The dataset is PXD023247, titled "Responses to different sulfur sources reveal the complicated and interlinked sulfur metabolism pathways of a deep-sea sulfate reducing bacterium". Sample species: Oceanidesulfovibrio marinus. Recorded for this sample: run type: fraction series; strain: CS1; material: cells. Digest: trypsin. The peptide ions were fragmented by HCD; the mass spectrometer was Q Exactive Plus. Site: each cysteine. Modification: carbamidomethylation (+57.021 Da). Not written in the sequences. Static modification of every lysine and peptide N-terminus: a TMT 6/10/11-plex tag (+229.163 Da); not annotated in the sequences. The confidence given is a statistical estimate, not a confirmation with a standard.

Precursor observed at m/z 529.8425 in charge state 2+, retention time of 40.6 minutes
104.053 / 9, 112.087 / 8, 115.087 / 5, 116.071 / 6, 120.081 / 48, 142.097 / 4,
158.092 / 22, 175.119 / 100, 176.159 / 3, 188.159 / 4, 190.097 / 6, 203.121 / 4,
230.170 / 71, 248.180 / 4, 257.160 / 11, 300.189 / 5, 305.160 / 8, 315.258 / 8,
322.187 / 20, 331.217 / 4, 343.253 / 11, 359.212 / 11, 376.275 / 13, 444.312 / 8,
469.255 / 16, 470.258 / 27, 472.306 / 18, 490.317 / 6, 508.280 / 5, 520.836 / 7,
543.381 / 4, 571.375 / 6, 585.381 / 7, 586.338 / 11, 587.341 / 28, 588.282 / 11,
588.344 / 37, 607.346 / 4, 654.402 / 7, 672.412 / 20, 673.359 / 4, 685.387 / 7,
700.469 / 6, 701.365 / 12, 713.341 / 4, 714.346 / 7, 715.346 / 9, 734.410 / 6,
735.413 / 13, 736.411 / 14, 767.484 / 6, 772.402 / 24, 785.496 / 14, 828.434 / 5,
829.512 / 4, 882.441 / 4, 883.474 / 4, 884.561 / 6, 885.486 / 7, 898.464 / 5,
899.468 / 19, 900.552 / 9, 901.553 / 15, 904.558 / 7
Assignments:
y1 +R 175.12
y6 700.47
b1 +E 359.21
b3 +LL 585.38
b4 +S 672.41
b5 +I 785.50
b6 +V 884.56
y1-17 158.09
y2-17 257.16
b4-18 654.40
b5-18 767.48
a1 331.22
precursor-18^2 520.84
int SIV 300.19
Imm-R-17 112.09
cleaved tag 230.17
First choice: ELLSIVR
Probability correct: 99%
Formula: C45[13C]4H88N11[15N]O13; Mass error: +0.6 ppm; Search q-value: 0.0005; Measured neutral mass: 1057.670 Da; Order not shown by the fragments: none